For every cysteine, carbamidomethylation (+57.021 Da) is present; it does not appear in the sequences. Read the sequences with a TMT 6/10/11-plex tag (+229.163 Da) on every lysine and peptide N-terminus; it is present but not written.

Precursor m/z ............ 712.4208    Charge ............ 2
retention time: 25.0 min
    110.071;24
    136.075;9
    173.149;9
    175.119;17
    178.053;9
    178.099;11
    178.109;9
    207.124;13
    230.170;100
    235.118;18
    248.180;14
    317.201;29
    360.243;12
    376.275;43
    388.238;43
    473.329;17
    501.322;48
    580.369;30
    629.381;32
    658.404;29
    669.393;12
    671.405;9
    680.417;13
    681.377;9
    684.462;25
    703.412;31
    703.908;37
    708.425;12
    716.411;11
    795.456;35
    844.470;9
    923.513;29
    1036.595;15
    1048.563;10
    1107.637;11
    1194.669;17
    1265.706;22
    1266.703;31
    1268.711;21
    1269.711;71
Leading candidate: SAIQSQGFK
How sure: confident, 99%
Mods: only the fixed ones
Molecular formula: C58[13C]8H108N14[15N]2O18
Mass error: +2.4 ppm
Explained intensity: 58%
From protein: Cold-shock protein (DQK91_08960, A0A6P1ZIP8)
Position in protein: 32-40
Species: Oceanidesulfovibrio marinus
Observed mass: 1422.827 Da
Cleavage: one end was not made by the enzyme
Labelled peaks:
230.170 → cleaved tag
317.201 → b1
360.243 → a2
376.275 → y1
388.238 → b2
473.329 → a3
501.322 → b3
580.369 → y3
629.381 → b4
703.412 → parent-H2O++
703.908 → parent-NH3++
708.425 → y4
716.411 → b5
795.456 → y5
844.470 → b6
923.513 → y6
1036.595 → y7
1048.563 → b8
1107.637 → y8

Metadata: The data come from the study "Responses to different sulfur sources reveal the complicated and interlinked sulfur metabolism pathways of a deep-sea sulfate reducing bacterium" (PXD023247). Sample species: Oceanidesulfovibrio marinus. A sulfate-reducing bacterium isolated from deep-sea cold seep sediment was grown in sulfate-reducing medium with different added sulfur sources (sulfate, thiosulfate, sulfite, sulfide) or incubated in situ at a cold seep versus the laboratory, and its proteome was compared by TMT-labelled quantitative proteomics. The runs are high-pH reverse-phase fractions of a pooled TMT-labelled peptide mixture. Cells lysed by sonication in 8 M urea; reduced, alkylated, trypsin digested; TMT labelled, pooled; high-pH reverse-phase fractionation; nanoLC-MS/MS on Q Exactive Plus, NSI positive mode, data-dependent acquisition. Experimental condition: run type: fraction series; strain: CS1; material: cells. Peptides were produced with trypsin as the protease. How were the spectra acquired? On Q Exactive Plus, using HCD.